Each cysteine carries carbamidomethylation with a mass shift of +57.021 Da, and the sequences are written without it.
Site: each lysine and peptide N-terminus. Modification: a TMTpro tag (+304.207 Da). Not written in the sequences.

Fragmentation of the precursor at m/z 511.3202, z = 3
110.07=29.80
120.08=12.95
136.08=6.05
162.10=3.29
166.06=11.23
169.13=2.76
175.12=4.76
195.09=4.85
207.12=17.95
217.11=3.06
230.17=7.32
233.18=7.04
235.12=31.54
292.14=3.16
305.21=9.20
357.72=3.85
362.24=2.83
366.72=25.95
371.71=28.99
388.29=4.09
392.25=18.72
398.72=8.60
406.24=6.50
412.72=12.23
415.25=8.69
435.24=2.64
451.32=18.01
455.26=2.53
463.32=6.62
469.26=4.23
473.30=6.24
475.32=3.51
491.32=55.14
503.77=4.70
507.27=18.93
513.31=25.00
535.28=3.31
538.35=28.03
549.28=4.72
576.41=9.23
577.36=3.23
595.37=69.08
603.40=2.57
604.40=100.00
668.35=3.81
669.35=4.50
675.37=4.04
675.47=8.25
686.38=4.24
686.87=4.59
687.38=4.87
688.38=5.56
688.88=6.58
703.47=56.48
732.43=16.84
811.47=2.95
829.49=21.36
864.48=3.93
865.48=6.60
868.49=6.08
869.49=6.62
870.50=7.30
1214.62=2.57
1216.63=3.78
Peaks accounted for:
451.32  y1+ +K
538.35  y2+ +S
595.37  y3+ +G
732.43  y4+ +H
366.72  y4++
829.49  y5+ +P
415.25  y5++
392.25  b1+ +S
491.32  b2+ +V
604.40  b3+ +L
703.47  b4+ +V
577.36  y3-H2O+
357.72  y4-H2O++
811.47  y5-H2O+
406.24  y5-H2O++
473.30  b2-H2O+
463.32  a2+
576.41  a3+
675.47  a4+
195.09  internal-HG
207.12  internal-PH-CO
235.12  internal-PH
292.14  internal-PHG
110.07  immonium H
305.21  cleaved tag
Sequence: SVLVPHGSK
Reliability: 99%
PTMs: only the fixed ones
Monoisotopic mass: 1530.9379 Da
Error: +0.6 ppm
Share of listed intensity explained: 68%
Bonds covered: 8 of 8
Precursor neutral mass: 1530.939 Da
Stretches of unproven order: none

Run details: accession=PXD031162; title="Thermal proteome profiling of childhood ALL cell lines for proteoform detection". Sampled organism(s): Homo sapiens. The sample: material: cells; health: childhood B cell precursor acute lymphoblastic leukemia; extract: soluble protein after heat treatment; fraction: 57. Digested with trypsin. The measurements used Q Exactive HF as the mass spectrometer and HCD for fragmentation.